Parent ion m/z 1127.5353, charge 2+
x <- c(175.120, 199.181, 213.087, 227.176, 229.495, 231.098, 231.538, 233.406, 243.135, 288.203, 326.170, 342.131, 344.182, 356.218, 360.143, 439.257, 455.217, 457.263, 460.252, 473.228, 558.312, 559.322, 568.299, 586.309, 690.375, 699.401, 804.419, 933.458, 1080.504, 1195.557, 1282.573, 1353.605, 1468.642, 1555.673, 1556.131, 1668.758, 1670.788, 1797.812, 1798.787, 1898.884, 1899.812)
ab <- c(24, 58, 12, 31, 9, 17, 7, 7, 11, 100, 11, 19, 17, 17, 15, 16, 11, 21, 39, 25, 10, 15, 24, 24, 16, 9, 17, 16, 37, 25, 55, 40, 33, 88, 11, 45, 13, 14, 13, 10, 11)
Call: IIETELSDASDFENMVGDLR
How sure: firm, 99%
Competing matches: -
Molecular formula: C95H152N24O37S
Monoisotopic mass: 2253.0471 Da
Mass error: +4.0 ppm
Share of listed intensity explained: 87%
Bonds covered: 15 of 19
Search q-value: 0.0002
Order taken from the database: E13-M15, G17-D18
Labelled peaks:
- 288.203: y2
- 1555.673: y14
- 199.181: a2
- 1282.573: y11
- 1668.758: y15
- 1353.605: y12
- 460.252: y4
- 1080.504: y9
- 1468.642: y13
- 227.176: b2
- 1195.557: y10
- 473.228: int. IETE
- 175.120: y1
- 568.299: b5-H2O
- 586.309: b5
- 457.263: b4
- 342.131: int. ETE-H2O
- 356.218: b3
- 231.098: int. ET
- 344.182: int. IET
- 439.257: b4-H2O
- 933.458: y8
- 360.143: int. ETE
- 559.322: y5
- 1797.812: y16
- 213.087: int. ET-H2O
- 326.170: int. IET-H2O
- 243.135: int. IE
- 558.312: a5
- 699.401: b6

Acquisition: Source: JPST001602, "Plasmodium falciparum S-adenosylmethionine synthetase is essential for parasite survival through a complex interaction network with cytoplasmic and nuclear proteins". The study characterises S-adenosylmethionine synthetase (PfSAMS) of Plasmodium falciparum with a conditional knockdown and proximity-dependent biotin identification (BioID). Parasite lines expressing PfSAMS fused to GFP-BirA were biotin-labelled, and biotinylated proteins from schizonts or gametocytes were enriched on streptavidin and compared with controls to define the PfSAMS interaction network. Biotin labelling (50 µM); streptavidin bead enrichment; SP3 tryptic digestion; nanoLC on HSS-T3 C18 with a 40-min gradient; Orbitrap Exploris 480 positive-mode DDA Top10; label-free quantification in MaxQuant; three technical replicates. Sample conditions: organism: Plasmodium falciparum; strain: NF54; extract: streptavidin pull-down of biotinylated proteins; method: nanoLC-MS/MS Orbitrap Exploris 480 DDA positive mode. The digesting enzyme was trypsin. How were the ions fragmented? By HCD.